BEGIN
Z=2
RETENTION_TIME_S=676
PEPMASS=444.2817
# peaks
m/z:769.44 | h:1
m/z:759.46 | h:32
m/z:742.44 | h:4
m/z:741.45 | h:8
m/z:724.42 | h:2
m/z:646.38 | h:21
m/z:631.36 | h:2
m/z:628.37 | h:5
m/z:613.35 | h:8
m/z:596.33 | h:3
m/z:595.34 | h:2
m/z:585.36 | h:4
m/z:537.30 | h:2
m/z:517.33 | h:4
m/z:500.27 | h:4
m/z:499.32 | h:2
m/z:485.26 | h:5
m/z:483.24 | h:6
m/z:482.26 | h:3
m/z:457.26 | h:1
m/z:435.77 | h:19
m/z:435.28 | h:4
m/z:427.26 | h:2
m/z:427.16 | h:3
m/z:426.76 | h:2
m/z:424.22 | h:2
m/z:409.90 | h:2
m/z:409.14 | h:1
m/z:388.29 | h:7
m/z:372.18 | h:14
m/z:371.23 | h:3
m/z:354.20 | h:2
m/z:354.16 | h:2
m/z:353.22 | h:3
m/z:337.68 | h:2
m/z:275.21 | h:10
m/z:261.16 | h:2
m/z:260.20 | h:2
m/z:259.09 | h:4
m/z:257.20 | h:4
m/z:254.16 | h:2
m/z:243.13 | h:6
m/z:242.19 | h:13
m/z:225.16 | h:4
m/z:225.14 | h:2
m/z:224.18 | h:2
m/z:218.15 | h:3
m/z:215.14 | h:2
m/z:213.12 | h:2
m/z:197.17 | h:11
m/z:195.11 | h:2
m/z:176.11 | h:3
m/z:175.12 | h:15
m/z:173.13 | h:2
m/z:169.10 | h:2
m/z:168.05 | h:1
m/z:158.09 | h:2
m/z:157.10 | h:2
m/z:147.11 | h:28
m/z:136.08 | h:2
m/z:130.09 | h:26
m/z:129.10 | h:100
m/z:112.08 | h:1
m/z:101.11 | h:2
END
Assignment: KLEEKIK
Conf.: 0.35
Not ruled out: KIEEKIK (confidence 0.30); KLEEKLK (confidence 0.30)
Assignments for the leading candidate: 101.11 -> a1; 129.10 -> y1-H2O; 130.09 -> y1-NH3; 147.11 -> y1; 215.14 -> internal-LE-CO; 224.18 -> b2-H2O; 225.16 -> b2-NH3; 242.19 -> b2; 243.13 -> internal-LE; 259.09 -> internal-EE; 260.20 -> y2; 353.22 -> b3-H2O; 354.16 -> internal-LEE-H2O; 354.20 -> b3-NH3; 371.23 -> b3; 372.18 -> internal-LEE; 388.29 -> y3; 435.28 -> p-H2O^2; 435.77 -> p-NH3^2; 482.26 -> b4-H2O; 483.24 -> b4-NH3; 499.32 -> y4-H2O; 500.27 -> b4; 517.33 -> y4; 628.37 -> b5; 646.38 -> y5; 724.42 -> b6-NH3; 741.45 -> b6; 742.44 -> y6-NH3; 759.46 -> y6

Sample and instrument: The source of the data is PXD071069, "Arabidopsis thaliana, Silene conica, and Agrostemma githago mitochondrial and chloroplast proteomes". Sample conditions: organism: Arabidopsis thaliana; strain: Col-0; material: purified chloroplasts from rosette leaves; time: about 9 weeks after sowing; medium: potting mix, short day (10 h light); extract: PreOmics iST lysis, S-trap tryptic digest. The proteins had been digested by trypsin. Instrument = Q Exactive HF; fragmentation = HCD.